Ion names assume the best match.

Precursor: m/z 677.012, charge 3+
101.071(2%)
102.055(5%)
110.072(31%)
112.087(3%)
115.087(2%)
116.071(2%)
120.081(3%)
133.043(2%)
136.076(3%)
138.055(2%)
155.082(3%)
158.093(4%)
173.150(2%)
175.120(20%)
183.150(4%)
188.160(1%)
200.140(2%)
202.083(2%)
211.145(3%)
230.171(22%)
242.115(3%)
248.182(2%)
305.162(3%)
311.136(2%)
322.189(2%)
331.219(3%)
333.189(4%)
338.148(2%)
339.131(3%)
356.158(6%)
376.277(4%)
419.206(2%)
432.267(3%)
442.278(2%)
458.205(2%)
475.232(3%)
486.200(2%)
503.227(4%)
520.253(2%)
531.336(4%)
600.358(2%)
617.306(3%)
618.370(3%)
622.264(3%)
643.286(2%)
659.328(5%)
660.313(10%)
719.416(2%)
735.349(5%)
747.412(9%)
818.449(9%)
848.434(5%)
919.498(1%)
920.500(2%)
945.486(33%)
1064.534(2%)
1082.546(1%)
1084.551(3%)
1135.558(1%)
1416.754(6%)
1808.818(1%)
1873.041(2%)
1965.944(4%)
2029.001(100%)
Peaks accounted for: 102.055 imm. E; 110.072 imm. H; 112.087 imm. R-NH3; 133.043 imm. C(cam); 158.093 y(1)-NH3; 175.120 y(1); 230.171 tag ion; 331.219 b(1); 333.189 y(3); 338.148 internal AEH; 432.267 b(2); 531.336 b(3); 600.358 b(4)-H2O; 618.370 b(4); 622.264 y(5); 719.416 a(5); 735.349 y(6); 747.412 b(5); 818.449 b(6); 848.434 y(7); 945.486 y(8); 1064.534 y(9)-H2O; 1082.546 y(9); 1084.551 b(8)
Putative peptide: [+229.1629]-TTVSEAEHPLLC[+57.0215]EGTR [firm, 99%]
Mods: a TMT 6/10/11-plex tag on the N-terminus and carbamidomethylation on C12 | Molecular formula: C82[13C]4H142N23[15N]O30S | Cleavages seen: 13 of 15 | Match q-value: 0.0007 | Taxon: Homo sapiens | Measured neutral mass: 2028.014 Da | Order not fixed by the main ion series: C12-E13, G14-T15

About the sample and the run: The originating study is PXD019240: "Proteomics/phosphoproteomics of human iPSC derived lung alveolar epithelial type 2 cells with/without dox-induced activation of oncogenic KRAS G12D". Organism: Homo sapiens. Conditions of this sample: strain: iPSC line with NKX2-1 GFP and SFTPC tdTomato reporters; material: iPSC-derived alveolar epithelial type 2 cells; genotype: doxycycline-inducible KRAS G12D in AAVS1; extract: whole proteome; tmt mix: doxycycline vs vehicle. Proteins were cut into peptides with trypsin. Data acquired on Q Exactive HF-X. Fragment peaks have been charge-reduced to 1+ wherever their charge could be determined.